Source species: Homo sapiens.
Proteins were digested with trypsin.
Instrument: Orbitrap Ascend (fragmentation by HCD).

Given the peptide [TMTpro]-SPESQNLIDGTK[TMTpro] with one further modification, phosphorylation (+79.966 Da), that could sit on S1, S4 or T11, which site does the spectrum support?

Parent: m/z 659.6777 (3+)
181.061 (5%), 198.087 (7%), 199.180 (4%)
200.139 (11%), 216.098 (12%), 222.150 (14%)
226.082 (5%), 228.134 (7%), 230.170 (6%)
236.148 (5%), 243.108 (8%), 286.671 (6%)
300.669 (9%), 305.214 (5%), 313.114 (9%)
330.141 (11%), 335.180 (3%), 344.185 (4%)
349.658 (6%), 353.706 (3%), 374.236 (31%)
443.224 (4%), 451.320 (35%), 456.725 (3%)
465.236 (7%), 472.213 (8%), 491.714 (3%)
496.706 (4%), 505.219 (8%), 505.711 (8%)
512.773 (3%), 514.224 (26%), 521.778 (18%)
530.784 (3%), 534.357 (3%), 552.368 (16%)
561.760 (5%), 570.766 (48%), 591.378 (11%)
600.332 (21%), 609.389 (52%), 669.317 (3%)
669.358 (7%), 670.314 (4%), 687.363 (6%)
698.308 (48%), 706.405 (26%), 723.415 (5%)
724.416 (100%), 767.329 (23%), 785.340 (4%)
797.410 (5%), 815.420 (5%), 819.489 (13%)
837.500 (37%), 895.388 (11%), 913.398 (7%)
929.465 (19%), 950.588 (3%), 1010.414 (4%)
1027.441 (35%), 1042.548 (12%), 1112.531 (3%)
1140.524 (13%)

The position is S1, as in [TMTpro]-S[Phospho]PESQNLIDGTK[TMTpro]. The ions b1 at 472.213 and b3 at 698.308 fit S1 and not S4. Agreement with y3 at 609.389, b3 at 698.308 and y4 at 724.416 is found for S1 but not for T11.

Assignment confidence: firm, 99%
Explained peaks: 198.087 is internal SQ-18, 200.139 is internal NL-28, 216.098 is internal SQ, 228.134 is internal NL, 243.108 is internal QN, 305.214 is tag ion, 330.141 is internal SQN, 353.706 is y4-18(2+), 443.224 is internal SQNL, 451.320 is y1, 472.213 is b1, 534.357 is y2-18, 552.368 is y2, 591.378 is y3-18, 600.332 is b3-98, 609.389 is y3, 669.317 is internal PESQNL, 670.314 is a3, 687.363 is b4-98, 698.308 is b3, 706.405 is y4-18, 724.416 is y4, 767.329 is b4-18, 785.340 is b4, 815.420 is b5-98, 819.489 is y5-18, 837.500 is y5, 895.388 is b5-18, 913.398 is b5, 929.465 is b6-98, 950.588 is y6, 1010.414 is b6-17, 1027.441 is b6, 1042.548 is b7-98, 1112.531 is a7, 1140.524 is b7